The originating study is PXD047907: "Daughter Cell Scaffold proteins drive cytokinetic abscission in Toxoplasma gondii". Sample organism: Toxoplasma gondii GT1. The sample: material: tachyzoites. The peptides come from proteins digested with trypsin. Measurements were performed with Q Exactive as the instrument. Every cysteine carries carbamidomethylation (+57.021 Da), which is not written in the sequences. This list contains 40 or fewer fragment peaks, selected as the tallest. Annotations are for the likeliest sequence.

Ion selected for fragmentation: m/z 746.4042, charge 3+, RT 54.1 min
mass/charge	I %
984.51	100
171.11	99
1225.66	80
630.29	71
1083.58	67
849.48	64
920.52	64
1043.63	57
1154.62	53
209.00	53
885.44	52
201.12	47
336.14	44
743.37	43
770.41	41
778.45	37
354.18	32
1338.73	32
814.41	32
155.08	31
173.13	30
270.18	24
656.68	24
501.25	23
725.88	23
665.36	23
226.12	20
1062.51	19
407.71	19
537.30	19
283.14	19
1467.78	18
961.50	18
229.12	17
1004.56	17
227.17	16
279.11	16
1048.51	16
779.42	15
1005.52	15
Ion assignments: y4 at 537.30, y5 +Q at 665.36, y6 +L at 778.45, y7 +A at 849.48, y8 +A at 920.52, y11 +AAY at 1225.66, y12 +I at 1338.73, y13 +E at 1467.78, y19(2+) at 984.51, y19(3+) at 656.68, b2 +AV at 171.11, b3 +V at 270.18, b9 at 770.41, b12 +EIA at 1083.58, b13 +A at 1154.62, y13-NH3(2+) at 725.88, internal PG at 155.08, internal PGA at 226.12, internal PGAG at 283.14, internal PGAGA at 354.18, internal PGAGAF at 501.25
Candidates: {"AVVPGAGAFEIAAYAALQDFKK": "secure, 99%"}
Mods: none
Precursor mass error: +0.7 ppm
Matched intensity: 60%
Bonds covered: 12 of 21
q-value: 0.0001
Protein's organism: Toxoplasma gondii
Residues the ladder does not order: A1-V2, P4-F9, D19-K22